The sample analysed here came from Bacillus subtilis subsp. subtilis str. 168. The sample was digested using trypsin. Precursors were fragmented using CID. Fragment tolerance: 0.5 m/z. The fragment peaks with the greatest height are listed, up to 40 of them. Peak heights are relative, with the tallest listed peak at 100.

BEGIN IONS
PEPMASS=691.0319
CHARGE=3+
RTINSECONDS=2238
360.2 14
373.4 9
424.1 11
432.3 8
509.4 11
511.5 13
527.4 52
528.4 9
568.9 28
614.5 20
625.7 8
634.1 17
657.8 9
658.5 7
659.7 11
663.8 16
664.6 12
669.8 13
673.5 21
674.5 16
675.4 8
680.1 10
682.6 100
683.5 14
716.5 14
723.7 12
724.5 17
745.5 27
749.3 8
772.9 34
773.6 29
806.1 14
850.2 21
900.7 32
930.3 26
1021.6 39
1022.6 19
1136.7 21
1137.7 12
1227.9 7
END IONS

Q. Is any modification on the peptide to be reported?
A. Yes, namely oxidation on M14.

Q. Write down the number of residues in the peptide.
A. Length: 19 residues.

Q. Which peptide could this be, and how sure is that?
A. VISSDRVLELDVAM(ox)PGTPR, firm, 99%

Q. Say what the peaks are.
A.
| m/z | ion |
|---|---|
| 373.4 | y3 +TPR |
| 527.4 | y5 +PG |
| 745.5 | y7 +AM(ox) |
| 930.3 | y17 2+ |
| 658.5 | b6 |
| 1227.9 | b11 |
| 614.5 | b11 2+ |
| 663.8 | b12 2+ +V |
| 772.9 | b14 2+ +AM(ox) |
| 850.2 | b16 2+ +PG |
| 900.7 | b17 2+ +T |
| 509.4 | y5-H2O |
| 528.4 | y5 M+1 |